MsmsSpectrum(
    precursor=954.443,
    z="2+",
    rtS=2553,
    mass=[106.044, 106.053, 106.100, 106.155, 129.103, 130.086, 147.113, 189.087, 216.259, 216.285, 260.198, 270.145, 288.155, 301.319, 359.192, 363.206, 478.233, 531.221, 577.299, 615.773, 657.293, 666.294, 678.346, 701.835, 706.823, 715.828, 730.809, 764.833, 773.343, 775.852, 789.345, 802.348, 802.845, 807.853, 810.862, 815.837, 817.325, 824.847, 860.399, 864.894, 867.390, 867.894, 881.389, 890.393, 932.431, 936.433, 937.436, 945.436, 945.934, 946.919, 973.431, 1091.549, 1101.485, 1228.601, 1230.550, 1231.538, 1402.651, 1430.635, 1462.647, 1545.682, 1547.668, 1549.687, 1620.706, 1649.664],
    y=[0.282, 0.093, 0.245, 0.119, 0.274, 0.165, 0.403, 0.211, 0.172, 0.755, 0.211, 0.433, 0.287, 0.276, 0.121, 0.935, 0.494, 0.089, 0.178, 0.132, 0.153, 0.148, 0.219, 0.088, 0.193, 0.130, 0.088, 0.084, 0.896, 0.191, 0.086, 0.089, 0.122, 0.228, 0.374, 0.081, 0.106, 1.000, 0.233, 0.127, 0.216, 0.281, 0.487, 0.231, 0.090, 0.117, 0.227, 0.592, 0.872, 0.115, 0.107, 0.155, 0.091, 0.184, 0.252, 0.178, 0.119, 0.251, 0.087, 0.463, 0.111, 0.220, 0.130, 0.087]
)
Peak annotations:
147.113 y1
260.198 y2
363.206 y3
478.233 y4
577.299 y5
678.346 y6
1091.549 y9
1228.601 y10
1462.647 y12
1549.687 y13
810.862 y14++
860.399 y15++
189.087 b2
288.155 b3
359.192 b4
817.325 b8
973.431 b9
1101.485 b10
615.773 b11++
666.294 b12++
1430.635 b13
715.828 b13++
1545.682 b14
773.343 b14++
824.847 b15++
881.389 b16++
129.103 y1-H2O
130.086 y1-NH3
802.348 y14-NH3++
270.145 b3-H2O
531.221 b6-H2O
657.293 b12-H2O++
706.823 b13-H2O++
764.833 b14-NH3++
815.837 b15-H2O++
1402.651 a13
945.436 precursor-H2O++
945.934 precursor-NH3++
802.845 y14-NH3++ isotope
ID: STVASCMHRQETVDCLK [confident, 99%]
Modifications: none; Cleavages seen: 14 of 16; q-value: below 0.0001; From protein: Calcium/calmodulin-dependent protein kinase type II subunit alpha (Camk2a, P11798); Position in protein: 275-291

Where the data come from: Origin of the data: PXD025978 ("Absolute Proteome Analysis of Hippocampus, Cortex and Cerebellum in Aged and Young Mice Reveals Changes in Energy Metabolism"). Species of origin: Mus musculus. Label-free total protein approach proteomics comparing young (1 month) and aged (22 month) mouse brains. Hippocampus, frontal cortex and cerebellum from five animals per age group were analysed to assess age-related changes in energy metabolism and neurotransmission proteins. The sample: strain: C57BL/10J; extract: SDS lysate, MED FASP LysC and trypsin digest. Protein cleavage by trypsin. MS2 spectra: HCD, acquired on Q Exactive HF.